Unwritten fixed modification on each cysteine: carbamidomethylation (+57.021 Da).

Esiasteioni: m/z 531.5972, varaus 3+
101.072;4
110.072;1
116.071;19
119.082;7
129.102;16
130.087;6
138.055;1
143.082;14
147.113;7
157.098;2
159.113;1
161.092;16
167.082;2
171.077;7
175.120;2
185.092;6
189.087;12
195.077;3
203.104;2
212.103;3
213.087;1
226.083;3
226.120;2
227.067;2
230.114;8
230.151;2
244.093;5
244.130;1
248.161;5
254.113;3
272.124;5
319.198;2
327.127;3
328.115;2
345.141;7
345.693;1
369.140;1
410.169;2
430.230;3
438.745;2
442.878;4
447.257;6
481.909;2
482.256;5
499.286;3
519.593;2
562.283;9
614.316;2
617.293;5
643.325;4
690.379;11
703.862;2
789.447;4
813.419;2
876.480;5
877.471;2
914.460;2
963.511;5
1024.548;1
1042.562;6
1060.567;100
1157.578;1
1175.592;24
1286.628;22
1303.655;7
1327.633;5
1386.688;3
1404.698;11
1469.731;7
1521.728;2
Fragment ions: 147.113: y1 +K | 248.161: y2 +T | 319.198: y3 +A | 447.257: y4 +Q | 562.283: y5 +D | 690.379: y6 +K | 345.693: y6++ | 789.447: y7 +V | 876.480: y8 +S | 438.745: y8++ | 963.511: y9 +S | 482.256: y9++ | 1060.567: y10 +P | 1175.592: y11 +D | 1303.655: y12 +Q | 1404.698: y13 +T | 189.087: b2 +ST | 129.102: y1-H2O | 130.087: y1-NH3 | 230.151: y2-H2O | 116.071: y2-NH3++ | 430.230: y4-NH3 | 1042.562: y10-H2O | 1157.578: y11-H2O | 1286.628: y12-NH3 | 643.325: y12-H2O++ | 1386.688: y13-H2O | 171.077: b2-H2O | 272.124: b3-H2O | 161.092: a2 | 157.098: int PS-CO | 167.082: int PS-H2O | 185.092: int PS | 203.104: int TT | 212.103: int TQ-H2O | 213.087: int DP | 230.114: int TQ | 244.093: int QD | 244.130: int KD | 345.141: int TQD | 499.286: int PSSVK | 614.316: int PSSVKD | 101.072: imm Q
Possible sequences: {"STTQDPSSVKDQATK": "near certain, 99%"}
Modifications: none
Molecular formula: C64H109N19O28
Theoretical neutral mass: 1591.7689 Da
Explained intensity: 82%
Cleavages seen: 13 of 14
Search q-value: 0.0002
Protein: Intraflagellar transport protein-like protein (Tb07.28B13.700, Q57WF2)
Species: Trypanosoma brucei
Precursor neutral mass: 1591.770 Da
Order taken from the database: S1-T2

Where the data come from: In terms of species, the sample is from Trypanosoma brucei. Conditions of this sample: material: cells; time: bloodstream form. Protein digestion was performed with trypsin. The instrument was Q Exactive. Where isotope peaks gave a fragment's charge, it was converted to its singly charged m/z.